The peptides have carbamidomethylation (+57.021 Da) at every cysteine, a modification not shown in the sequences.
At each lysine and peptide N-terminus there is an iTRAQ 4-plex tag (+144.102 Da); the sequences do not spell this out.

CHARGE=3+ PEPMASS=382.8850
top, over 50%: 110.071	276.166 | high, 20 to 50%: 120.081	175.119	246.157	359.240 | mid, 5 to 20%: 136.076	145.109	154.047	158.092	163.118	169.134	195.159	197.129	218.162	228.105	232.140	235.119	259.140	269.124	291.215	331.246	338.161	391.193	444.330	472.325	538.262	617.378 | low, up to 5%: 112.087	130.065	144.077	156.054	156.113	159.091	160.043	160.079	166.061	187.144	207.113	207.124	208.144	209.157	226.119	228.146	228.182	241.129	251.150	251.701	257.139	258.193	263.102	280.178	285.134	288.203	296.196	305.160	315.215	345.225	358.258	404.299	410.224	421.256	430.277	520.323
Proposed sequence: TLLHFDTR
Confidence in the match: high, 99%
Monoisotopic mass: 1145.6315 Da
Explained intensity: 68%
Bonds covered: 7 of 7
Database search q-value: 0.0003
Protein's organism: Mus musculus
Measured neutral mass: 1145.633 Da
Residues whose order the peaks leave open: none
Explained peaks: y1 (175.119), y2 (276.166), y3 (391.193), y4 (538.262), y5 2+ (338.161), b1 (246.157), b2 (359.240), b3 (472.325), y1-NH3 (158.092), y2-NH3 (259.140), a1 (218.162), a2 (331.246), a3 (444.330), internal-LH (251.150), internal-HF-CO (257.139), internal-FD (263.102), internal-HF (285.134), imm(H) (110.071), imm(R-NH3) (112.087), imm(F) (120.081), whole tag (145.109)

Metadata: The sample originates from Mus musculus. Conditions of this sample: material: sperm; itraq mix: Cmtm4 knockout and wild type. The digesting enzyme was trypsin. Acquisition instrument: Q Exactive.